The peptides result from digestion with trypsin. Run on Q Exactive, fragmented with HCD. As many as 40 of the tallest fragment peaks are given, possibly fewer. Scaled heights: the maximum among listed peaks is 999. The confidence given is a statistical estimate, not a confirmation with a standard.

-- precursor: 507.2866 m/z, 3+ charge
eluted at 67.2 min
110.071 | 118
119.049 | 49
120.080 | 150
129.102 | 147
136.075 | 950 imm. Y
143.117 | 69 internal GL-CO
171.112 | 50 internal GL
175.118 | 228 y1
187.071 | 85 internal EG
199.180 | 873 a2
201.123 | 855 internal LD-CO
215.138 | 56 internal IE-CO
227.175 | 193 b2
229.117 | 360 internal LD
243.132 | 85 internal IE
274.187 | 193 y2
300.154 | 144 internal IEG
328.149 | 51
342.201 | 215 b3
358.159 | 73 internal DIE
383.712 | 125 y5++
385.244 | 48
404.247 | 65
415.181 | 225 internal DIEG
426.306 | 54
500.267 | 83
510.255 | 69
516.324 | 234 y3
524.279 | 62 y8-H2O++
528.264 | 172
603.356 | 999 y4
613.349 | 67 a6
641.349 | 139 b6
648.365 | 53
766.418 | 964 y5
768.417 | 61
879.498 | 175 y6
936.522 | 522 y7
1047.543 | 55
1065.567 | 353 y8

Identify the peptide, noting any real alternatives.
LLDIEGLYSK[GG]VR [very high]

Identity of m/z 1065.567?
m/z: 1065.567 | Ion: y8 | Description: the last 8 residues (EGLYSKVR), charge 1+

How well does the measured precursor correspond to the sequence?
The error is -1.7 ppm relative to the theoretical m/z of 507.2875.

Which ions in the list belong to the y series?
y1, y2, y3, y4, y5, y6, y7 and y8.

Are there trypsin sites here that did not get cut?
The peptide contains none.